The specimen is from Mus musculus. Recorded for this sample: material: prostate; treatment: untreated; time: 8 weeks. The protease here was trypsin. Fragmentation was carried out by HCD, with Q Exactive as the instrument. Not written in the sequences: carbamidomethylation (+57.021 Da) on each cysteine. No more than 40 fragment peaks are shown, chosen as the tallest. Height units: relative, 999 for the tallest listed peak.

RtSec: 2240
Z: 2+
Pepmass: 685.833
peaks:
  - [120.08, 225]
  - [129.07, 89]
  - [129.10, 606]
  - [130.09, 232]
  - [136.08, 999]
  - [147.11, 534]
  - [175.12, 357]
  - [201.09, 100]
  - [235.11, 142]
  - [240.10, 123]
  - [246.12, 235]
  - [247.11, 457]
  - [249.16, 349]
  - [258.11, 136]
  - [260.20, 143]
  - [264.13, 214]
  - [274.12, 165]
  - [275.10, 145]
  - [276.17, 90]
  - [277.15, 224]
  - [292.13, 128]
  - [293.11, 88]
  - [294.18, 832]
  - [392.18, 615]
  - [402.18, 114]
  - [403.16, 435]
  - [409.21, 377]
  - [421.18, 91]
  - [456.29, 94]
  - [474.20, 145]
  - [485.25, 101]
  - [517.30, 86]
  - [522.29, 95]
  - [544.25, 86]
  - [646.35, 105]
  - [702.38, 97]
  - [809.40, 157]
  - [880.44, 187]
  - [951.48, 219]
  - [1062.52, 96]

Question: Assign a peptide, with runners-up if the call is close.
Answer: QYQAAYEQELK
Certainty: 99%
Could also be: none

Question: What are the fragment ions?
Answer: y1-H2O = 129.10, y1-NH3 = 130.09, imm Y = 136.08, y1 = 147.11, int AY = 235.11, int EQ-H2O = 240.10, int EQ = 258.11, y2 = 260.20, a2 = 264.13, b2-H2O = 274.12, b2-NH3 = 275.10, b2 = 292.13, int YE = 293.11, b3-H2O = 402.18, b3-NH3 = 403.16, b4-NH3 = 474.20, y4 = 517.30, b5-H2O = 544.25, y6 = 809.40, y7 = 880.44, y8 = 951.48, y9-NH3 = 1062.52

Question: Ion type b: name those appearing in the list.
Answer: b2.

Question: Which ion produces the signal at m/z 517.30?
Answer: What appears at m/z 517.30 is y4, namely the last 4 residues (QELK), charge 1+.

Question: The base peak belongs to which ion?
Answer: It is imm Y at m/z 136.08: the immonium ion of tyrosine.

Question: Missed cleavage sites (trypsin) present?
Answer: No missed cleavages.